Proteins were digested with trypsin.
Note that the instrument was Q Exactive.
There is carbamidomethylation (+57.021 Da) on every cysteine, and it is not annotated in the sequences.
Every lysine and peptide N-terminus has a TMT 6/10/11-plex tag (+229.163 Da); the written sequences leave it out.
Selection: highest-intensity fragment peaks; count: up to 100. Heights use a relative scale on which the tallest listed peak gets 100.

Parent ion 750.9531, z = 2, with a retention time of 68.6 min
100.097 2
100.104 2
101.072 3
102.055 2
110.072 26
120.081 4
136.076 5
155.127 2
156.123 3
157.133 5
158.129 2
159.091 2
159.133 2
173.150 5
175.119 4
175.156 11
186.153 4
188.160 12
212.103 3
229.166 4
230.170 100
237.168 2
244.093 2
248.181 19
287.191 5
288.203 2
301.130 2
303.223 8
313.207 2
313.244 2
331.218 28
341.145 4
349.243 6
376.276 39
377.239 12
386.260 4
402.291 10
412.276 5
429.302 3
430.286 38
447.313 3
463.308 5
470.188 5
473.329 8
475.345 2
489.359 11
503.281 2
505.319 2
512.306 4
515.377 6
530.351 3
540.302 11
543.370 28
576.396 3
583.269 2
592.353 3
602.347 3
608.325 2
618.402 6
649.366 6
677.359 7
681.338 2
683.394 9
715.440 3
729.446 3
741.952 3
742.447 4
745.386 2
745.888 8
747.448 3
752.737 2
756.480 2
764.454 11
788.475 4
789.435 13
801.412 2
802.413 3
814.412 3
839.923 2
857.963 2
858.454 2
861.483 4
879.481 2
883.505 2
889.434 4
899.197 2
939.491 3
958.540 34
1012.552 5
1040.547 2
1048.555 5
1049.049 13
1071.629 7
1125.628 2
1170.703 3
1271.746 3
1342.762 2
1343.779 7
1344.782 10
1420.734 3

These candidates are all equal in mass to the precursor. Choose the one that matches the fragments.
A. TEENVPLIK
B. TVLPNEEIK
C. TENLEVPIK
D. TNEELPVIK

Choice B, TVLPNEEIK. A count of matched b and y ions gives 7 for A, 14 for B, 6 for C and 6 for D.

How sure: very high, 99%
Assignments:
ion	m/z
tag ion	230.170
y1	376.276
b2	430.286
y6	958.540
b3	543.370
b1	331.218
y2	489.359
a2	402.291
a1	303.223
y7	1071.629
a3	515.377
y3	618.402
internal PNEE	470.188
b2-H2O	412.276
b7	1012.552
prec-NH3++	742.447
internal PNE	341.145
y5	861.483
prec-H2O++	741.952
y8	1170.703
y4	747.448
internal PNEEI	583.269
b6	883.505
b8	1125.628
immonium E	102.055